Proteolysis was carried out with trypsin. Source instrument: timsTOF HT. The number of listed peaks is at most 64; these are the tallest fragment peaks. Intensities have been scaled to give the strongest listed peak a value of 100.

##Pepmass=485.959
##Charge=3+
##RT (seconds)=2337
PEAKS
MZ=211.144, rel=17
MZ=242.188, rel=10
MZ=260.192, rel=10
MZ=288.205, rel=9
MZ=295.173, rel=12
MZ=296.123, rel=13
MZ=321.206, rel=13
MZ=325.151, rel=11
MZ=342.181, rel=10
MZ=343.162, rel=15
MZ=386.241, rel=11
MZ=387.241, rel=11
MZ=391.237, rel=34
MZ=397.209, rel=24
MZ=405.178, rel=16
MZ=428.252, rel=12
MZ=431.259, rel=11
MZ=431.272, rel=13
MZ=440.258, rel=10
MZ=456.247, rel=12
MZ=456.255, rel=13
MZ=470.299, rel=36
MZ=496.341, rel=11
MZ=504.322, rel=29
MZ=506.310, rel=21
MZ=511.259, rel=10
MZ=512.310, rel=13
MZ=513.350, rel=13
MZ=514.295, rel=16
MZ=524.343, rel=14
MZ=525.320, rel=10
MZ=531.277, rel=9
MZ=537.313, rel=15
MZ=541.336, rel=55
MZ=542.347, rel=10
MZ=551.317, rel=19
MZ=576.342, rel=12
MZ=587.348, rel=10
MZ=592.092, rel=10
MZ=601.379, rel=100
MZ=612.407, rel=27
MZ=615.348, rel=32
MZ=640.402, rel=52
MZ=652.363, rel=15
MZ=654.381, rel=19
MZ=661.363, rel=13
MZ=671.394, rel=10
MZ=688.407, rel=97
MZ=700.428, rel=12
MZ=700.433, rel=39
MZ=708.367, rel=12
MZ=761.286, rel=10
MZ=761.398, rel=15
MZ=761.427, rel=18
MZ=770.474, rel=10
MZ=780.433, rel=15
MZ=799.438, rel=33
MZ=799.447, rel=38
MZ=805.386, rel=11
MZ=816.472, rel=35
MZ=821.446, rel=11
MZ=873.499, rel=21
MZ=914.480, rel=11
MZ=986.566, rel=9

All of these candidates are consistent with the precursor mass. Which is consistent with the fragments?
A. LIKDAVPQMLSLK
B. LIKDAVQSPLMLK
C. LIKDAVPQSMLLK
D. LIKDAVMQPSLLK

Choice B, LIKDAVQSPLMLK. Matched b and y ions per candidate: 7 for A, 12 for B, 8 for C and 7 for D.

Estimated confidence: 0.99
Annotated peaks:
m/z 260.192: y2+
m/z 391.237: y3+
m/z 504.322: y4+
m/z 601.379: y5+
m/z 688.407: y6+
m/z 816.472: y7+
m/z 986.566: y9+
m/z 615.348: y11++
m/z 470.299: b4+
m/z 541.336: b5+
m/z 640.402: b6+
m/z 428.252: b8++
m/z 242.188: y2-H2O+
m/z 799.438: y7-NH3+
m/z 612.407: a6+
m/z 211.144: internal-PL